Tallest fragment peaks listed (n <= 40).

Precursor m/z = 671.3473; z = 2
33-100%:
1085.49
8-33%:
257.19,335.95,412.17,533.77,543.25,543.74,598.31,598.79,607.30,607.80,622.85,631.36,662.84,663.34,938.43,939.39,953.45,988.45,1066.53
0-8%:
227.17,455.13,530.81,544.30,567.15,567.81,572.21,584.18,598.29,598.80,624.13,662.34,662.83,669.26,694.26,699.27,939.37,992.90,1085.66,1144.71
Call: KKPNY(+79.97)ELLEK
P(correct): 99%
Competing matches: none found
Modifications: phosphorylation on Y5
Intensity explained: 54%
Backbone bonds with an ion: 7 of 9
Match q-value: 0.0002
Protein: Cyclin-L1 (CCNL1, Q9UK58)
Residues: 292-301
Order not fixed by the main ion series: N4-Y5, E6-L7
Peak labels: y5 = 631.36, y7 = 988.45, y8 = 1085.49, y8²⁺ = 543.25, y9²⁺ = 607.30, b7 = 953.45, b8 = 1066.53, b8²⁺ = 533.77, b9²⁺ = 598.29, y9-NH3²⁺ = 598.79, b6-NH3²⁺ = 412.17, precursor-H2O²⁺ = 662.34, precursor-NH3²⁺ = 662.83, internal PNY(+79.97) = 455.13, internal PNY(+79.97)E = 584.18

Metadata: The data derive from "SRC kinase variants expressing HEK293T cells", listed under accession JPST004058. The sample derives from Homo sapiens. The sample: strain: HEK293T; material: cell lysate; extract: TiO2 phosphopeptide enrichment. The peptides come from proteins digested with trypsin.